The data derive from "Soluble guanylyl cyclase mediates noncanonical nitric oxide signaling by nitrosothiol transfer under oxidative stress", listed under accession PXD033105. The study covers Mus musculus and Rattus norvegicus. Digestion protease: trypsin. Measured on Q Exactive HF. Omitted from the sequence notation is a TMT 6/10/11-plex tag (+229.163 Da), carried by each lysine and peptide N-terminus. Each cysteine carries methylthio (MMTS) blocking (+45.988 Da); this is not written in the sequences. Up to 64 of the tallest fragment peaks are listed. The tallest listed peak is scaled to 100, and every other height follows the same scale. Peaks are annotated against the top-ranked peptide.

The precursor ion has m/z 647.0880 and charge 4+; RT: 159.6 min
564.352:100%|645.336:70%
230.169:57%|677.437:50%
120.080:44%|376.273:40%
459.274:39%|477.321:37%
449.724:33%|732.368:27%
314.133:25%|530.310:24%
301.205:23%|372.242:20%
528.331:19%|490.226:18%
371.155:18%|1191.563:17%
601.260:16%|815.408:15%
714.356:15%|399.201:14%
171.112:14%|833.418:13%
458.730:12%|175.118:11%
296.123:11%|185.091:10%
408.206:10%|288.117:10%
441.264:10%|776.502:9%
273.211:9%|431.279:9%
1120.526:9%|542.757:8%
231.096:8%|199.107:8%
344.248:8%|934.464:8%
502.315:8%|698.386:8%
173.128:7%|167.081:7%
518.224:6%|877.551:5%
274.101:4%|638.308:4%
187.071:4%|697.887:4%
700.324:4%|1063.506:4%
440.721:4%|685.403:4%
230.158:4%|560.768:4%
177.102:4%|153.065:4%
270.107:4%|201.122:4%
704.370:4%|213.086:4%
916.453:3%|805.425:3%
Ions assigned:
376.27  y1
477.32  y2
564.35  y3
677.44  y4
776.50  y5
877.55  y6
697.89  y11 2+
301.21  b1
372.24  b2
459.27  b3
530.31  b4
645.34  b5
732.37  b6
833.42  b7
934.46  b8
1063.51  b9
1120.53  b10
1191.56  b11
230.16  y2-H2O 2+
441.26  b3-H2O
714.36  b6-H2O
815.41  b7-H2O
916.45  b8-H2O
273.21  a1
344.25  a2
431.28  a3
502.32  a4
704.37  a6
805.43  a7
171.11  int. PT-CO
173.13  int. TV-CO
187.07  int. AD
199.11  int. PT
201.12  int. TV
213.09  int. TE-H2O
231.10  int. TE
270.11  int. TEG-H2O
274.10  int. SAD
288.12  int. TEG
296.12  int. PTD-H2O
314.13  int. PTD
371.16  int. PTDG
518.22  int. PTDGF
120.08  F immonium
230.17  intact tag
Candidate sequences:
1) AASADSTTEGAPTDGFTVLSTK (99%)
Chemical formula: C105[13C]8H183N25[15N]2O41 | Theoretical neutral mass: 2584.3274 Da | Precursor mass error: -1.7 ppm | Intensity explained: 81% | Order not fixed by the main ion series: P12-F16